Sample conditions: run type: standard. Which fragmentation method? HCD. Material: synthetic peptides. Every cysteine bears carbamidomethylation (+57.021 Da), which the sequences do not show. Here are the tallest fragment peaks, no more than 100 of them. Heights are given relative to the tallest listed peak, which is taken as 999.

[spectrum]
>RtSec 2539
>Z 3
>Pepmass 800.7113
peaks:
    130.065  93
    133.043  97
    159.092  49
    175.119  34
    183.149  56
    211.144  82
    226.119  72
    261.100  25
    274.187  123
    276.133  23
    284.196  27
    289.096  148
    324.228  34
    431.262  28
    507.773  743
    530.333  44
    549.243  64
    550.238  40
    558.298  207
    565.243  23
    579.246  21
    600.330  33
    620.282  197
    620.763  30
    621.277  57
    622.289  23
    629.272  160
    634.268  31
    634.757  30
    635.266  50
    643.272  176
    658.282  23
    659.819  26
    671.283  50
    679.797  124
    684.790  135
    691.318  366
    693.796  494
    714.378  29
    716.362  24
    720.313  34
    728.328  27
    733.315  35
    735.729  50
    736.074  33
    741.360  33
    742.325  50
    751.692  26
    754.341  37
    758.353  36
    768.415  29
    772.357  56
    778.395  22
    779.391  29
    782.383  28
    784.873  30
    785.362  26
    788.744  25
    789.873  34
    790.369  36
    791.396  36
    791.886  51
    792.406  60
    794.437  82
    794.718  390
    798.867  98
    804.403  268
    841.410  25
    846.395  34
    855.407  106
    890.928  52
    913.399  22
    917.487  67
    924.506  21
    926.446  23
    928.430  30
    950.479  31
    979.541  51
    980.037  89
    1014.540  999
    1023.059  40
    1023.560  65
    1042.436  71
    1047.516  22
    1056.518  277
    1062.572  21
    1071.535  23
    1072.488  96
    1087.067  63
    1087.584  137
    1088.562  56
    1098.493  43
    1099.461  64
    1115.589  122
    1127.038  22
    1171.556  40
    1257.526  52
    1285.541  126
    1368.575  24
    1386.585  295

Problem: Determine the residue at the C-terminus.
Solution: Residue: arginine (R).

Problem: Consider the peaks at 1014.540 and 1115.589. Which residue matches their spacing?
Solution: With a residue mass of 101.048, threonine (T) matches the gap of 101.049.

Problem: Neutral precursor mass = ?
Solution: That works out to 2399.112 Da: (m/z − 1.00728) × 3.

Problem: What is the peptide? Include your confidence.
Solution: GACPDARNAEGWTPLLAACDVR, probability 99%

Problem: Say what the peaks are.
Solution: 133.04 -> Imm-C(cam), 159.09 -> Imm-W, 175.12 -> y1, 183.15 -> int(PL-28), 211.14 -> int(PL), 261.10 -> a3, 274.19 -> y2, 289.10 -> b3, 324.23 -> int(PLL), 507.77 -> y9^2, 549.24 -> y4, 550.24 -> b11^2, 558.30 -> y10^2, 620.28 -> y5, 634.27 -> b12-18^2, 634.76 -> b12-17^2, 643.27 -> b12^2, 684.79 -> b13-18^2, 691.32 -> y6, 693.80 -> b13^2, 733.32 -> b14-18^2, 742.33 -> b14^2, 798.87 -> b15^2, 804.40 -> y7, 846.40 -> b16-18^2, 855.41 -> b16^2, 890.93 -> b17^2, 913.40 -> b9, 917.49 -> y8, 926.45 -> b18^2, 950.48 -> y17^2, 1014.54 -> y9, 1042.44 -> b10, 1047.52 -> y19-18^2, 1056.52 -> y19^2, 1099.46 -> b11, 1115.59 -> y10, 1285.54 -> b12, 1368.58 -> b13-18, 1386.59 -> b13

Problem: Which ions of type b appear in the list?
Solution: b3, b9, b10, b11, b12, b13, b14, b15, b16, b17 and b18.

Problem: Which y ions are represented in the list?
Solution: y1, y2, y4, y5, y6, y7, y8, y9, y10, y17 and y19.

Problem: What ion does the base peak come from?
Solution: Peak m/z 1014.540 -> y9: the last 9 residues (PLLAACDVR), charge 1+.